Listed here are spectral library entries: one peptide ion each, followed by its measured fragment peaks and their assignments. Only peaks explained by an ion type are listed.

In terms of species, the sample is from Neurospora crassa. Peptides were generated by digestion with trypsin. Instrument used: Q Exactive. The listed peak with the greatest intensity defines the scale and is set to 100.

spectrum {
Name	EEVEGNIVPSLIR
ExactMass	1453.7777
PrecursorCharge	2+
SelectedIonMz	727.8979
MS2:
> [102.056, 15] [a1]
> [175.119, 31] [y1]
> [183.114, 5] [internal SL-H2O]
> [185.093, 6] [internal PS]
> [201.124, 8] [internal SL]
> [228.135, 6] [internal NI]
> [229.119, 20] [internal EV]
> [231.098, 22] [a2]
> [241.082, 21] [b2-H2O]
> [259.093, 45] [b2]
> [280.167, 6] [internal PSL-H2O]
> [283.104, 10] [internal EGN-H2O]
> [285.156, 7] [internal GNI]
> [286.141, 5] [internal VEG]
> [288.204, 5] [y2]
> [298.177, 7] [internal PSL]
> [301.114, 10] [internal EGN]
> [340.151, 18] [b3-H2O]
> [358.165, 9] [b3]
> [411.262, 6] [internal PSLI]
> [414.200, 10] [internal EGNI]
> [488.320, 5] [y4]
> [568.346, 13] [y5-NH3]
> [585.374, 100] [y5]
> [684.442, 63] [y6]
> [753.336, 5] [b7-H2O]
> [797.524, 24] [y7]
> [911.569, 15] [y8]
> [968.591, 46] [y9]
> [1097.635, 34] [y10]
}
How sure: confident

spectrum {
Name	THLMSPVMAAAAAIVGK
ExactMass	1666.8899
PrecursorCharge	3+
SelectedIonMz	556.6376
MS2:
> [104.053, 55] [M immonium]
> [110.072, 83] [H immonium]
> [129.103, 100] [y1-H2O]
> [130.087, 11] [y1-NH3]
> [147.113, 32] [y1]
> [204.135, 30] [y2]
> [214.118, 10] [internal AAA]
> [239.115, 41] [b2]
> [256.167, 7] [internal AAI]
> [285.156, 14] [internal AAAA]
> [303.203, 35] [y3]
> [352.198, 36] [b3]
> [483.244, 11] [b4]
> [487.321, 7] [y5]
> [552.260, 27] [b5-H2O]
> [558.365, 9] [y6]
> [570.272, 34] [b5]
> [629.397, 11] [y7]
> [700.429, 11] [y8]
> [766.394, 34] [b7]
> [897.434, 9] [b8]
}
How sure: confident

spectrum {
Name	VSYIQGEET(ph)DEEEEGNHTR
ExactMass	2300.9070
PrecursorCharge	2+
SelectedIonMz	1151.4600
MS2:
> [101.072, 3] [Q immonium]
> [110.072, 2] [H immonium]
> [136.076, 100] [Y immonium]
> [169.097, 2] [b2-H2O]
> [175.119, 14] [y1]
> [186.088, 2] [internal QG]
> [187.108, 5] [b2]
> [223.108, 8] [internal SY-CO]
> [242.150, 10] [internal IQ]
> [249.160, 21] [internal YI-CO]
> [251.104, 10] [internal SY]
> [276.168, 11] [y2]
> [277.156, 7] [internal YI]
> [297.120, 2] [internal QGE-H2O]
> [315.132, 4] [internal QGE]
> [332.161, 63] [b3-H2O]
> [346.174, 2] [internal SYI-H2O]
> [350.172, 26] [b3]
> [364.187, 5] [internal SYI]
> [405.212, 2] [internal YIQ]
> [413.227, 7] [y3]
> [435.264, 11] [a4]
> [463.255, 6] [b4]
> [527.267, 2] [y4]
> [567.268, 2] [y5-NH3]
> [584.291, 20] [y5]
> [695.320, 2] [y6-H2O]
> [713.334, 13] [y6]
> [807.331, 5] [y14-H3PO4^2+]
> [842.374, 11] [y7]
> [953.418, 2] [y8-H2O]
> [954.400, 2] [y8-NH3]
> [971.416, 11] [y8]
> [1082.451, 6] [y9-H2O]
> [1100.465, 13] [y9]
> [1215.494, 7] [y10]
> [1298.525, 11] [y11-H3PO4]
> [1427.566, 7] [y12-H3PO4]
> [1556.598, 2] [y13-H3PO4]
> [1613.629, 13] [y14-H3PO4]
}
How sure: confident

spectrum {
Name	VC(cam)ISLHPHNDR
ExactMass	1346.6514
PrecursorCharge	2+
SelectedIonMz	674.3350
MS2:
> [110.072, 33] [H immonium]
> [112.088, 7] [R-NH3 immonium]
> [133.044, 4] [C(cam) immonium]
> [157.109, 3] [y1-H2O]
> [158.093, 14] [y1-NH3]
> [175.120, 70] [y1]
> [201.124, 7] [internal IS]
> [232.113, 13] [a2]
> [235.120, 10] [internal HP]
> [260.107, 48] [b2]
> [273.119, 7] [y2-NH3]
> [338.182, 7] [internal SLH]
> [343.143, 14] [internal C(cam)IS-H2O]
> [361.154, 8] [internal C(cam)IS]
> [373.190, 7] [b3]
> [379.178, 8] [y6-H2O^2+]
> [404.192, 4] [y3]
> [442.212, 12] [b4-H2O]
> [460.220, 3] [b4]
> [464.188, 9] [internal PHND]
> [541.249, 9] [y4]
> [621.280, 7] [y5-NH3]
> [638.302, 100] [y5]
> [775.361, 25] [y6]
> [888.439, 6] [y7]
> [975.478, 31] [y8]
> [1071.517, 3] [y9-NH3]
> [1088.556, 16] [y9]
}
How sure: confident

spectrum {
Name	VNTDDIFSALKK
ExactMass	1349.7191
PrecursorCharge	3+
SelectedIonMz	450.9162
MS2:
> [120.081, 100] [F immonium]
> [129.103, 60] [y1-H2O]
> [130.087, 8] [y1-NH3]
> [147.113, 16] [y1]
> [197.092, 6] [b2-NH3]
> [214.119, 9] [b2]
> [275.208, 14] [y2]
> [288.134, 12] [internal FSA-H2O]
> [306.146, 7] [internal FSA]
> [314.099, 6] [internal TDD-H2O]
> [332.109, 15] [internal TDD]
> [388.294, 8] [y3]
> [446.152, 6] [internal NTDD]
> [459.331, 9] [y4]
> [546.363, 23] [y5]
> [693.432, 27] [y6]
> [806.511, 6] [y7]
> [921.537, 6] [y8]
> [1036.578, 7] [y9]
}
How sure: confident